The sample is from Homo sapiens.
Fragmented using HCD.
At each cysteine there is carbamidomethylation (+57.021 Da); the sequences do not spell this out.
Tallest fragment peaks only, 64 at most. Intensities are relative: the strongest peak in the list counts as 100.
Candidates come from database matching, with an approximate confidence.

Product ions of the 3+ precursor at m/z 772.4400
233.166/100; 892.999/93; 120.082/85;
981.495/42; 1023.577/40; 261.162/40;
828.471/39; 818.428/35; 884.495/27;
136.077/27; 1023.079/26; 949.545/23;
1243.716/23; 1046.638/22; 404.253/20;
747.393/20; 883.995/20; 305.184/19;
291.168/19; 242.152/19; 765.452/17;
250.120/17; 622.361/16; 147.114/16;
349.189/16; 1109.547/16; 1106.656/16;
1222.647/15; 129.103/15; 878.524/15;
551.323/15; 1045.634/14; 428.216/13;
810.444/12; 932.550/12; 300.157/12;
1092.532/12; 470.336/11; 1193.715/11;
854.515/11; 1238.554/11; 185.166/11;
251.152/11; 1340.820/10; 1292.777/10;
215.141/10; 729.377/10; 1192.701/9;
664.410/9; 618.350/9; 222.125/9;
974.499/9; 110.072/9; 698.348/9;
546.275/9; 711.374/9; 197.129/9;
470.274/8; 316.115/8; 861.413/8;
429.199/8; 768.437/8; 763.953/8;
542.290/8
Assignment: (+43.01)-VKFLEGELIHDLLTIFVSAK 0.95
Mods: carbamylation on the N-terminus
Chemical formula: C109H175N25O30
Species: Homo sapiens
Residues the ladder does not order: V1-K2, G6-I9, D11-L13, S18-A19
Ions assigned:
- 147.114: y1
- 305.184: y3
- 404.253: y4
- 551.323: y5
- 664.410: y6
- 765.452: y7
- 1106.656: y10
- 1243.716: y11
- 622.361: y11++
- 828.471: y15++
- 892.999: y16++
- 949.545: y17++
- 1023.079: y18++
- 129.103: y1-H2O
- 883.995: y16-H2O++
- 884.495: y16-NH3++
- 300.157: int. LEG
- 316.115: int. EGE
- 429.199: int. LEGE
- 110.072: Imm-H
- 120.082: Imm-F
- 1023.577: y18++ isotope